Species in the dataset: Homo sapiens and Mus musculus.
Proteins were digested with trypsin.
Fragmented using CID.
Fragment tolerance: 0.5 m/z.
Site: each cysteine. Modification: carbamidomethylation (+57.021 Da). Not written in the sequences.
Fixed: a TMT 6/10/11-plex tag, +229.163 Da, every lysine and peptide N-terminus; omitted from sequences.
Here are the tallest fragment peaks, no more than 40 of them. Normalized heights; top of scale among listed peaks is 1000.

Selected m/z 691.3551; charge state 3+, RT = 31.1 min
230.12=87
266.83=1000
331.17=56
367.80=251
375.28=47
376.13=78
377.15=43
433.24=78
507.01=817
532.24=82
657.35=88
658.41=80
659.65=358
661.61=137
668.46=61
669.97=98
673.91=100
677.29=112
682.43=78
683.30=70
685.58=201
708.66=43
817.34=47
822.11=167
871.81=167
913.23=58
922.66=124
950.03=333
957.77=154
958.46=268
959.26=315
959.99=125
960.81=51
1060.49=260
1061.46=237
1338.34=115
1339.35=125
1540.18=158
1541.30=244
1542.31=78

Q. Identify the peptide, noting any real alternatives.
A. TVGGICQDYDSDKR - very high

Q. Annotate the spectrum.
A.
- 266.83: y(2)^2
- 331.17: b(1)
- 367.80: y(4)^2
- 507.01: y(6)^2
- 532.24: y(2)
- 657.35: b(5)
- 669.97: b(10)^2
- 685.58: precursor-H2O^3
- 708.66: y(9)^2
- 817.34: b(6)
- 822.11: y(12)^2
- 871.81: y(13)^2
- 1060.49: b(8)
- 1338.34: b(10)

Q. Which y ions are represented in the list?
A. y2, y4, y6, y9, y12 and y13.

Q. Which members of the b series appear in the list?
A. b1, b5, b6, b8 and b10.

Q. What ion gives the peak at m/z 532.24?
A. m/z 532.24 is identified as y(2), representing the last 2 residues (KR), charge 1+.